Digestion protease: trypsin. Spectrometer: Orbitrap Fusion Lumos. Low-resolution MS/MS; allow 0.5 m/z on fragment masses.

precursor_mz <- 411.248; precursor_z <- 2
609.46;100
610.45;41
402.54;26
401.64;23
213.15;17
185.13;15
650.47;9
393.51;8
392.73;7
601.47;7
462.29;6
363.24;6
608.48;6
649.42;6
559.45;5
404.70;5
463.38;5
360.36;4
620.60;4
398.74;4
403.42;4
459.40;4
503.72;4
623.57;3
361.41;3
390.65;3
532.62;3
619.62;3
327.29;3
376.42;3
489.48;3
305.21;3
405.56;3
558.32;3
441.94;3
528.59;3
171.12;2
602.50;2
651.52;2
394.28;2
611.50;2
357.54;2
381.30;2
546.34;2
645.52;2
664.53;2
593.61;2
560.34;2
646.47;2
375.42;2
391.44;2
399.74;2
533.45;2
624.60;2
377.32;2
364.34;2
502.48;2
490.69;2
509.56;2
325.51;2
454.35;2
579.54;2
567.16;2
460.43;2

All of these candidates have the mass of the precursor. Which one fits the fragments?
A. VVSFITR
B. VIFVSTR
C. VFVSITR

VIFVSTR, labeled B.

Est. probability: 95%
Assigned peaks: 363.24 = y3 | 462.29 = y4 | 609.46 = y5 | 213.15 = b2 | 360.36 = b3 | 459.40 = b4 | 546.34 = b5 | 185.13 = a2 | 402.54 = precursor-H2O(2+) | 364.34 = y3+i | 610.45 = y5+i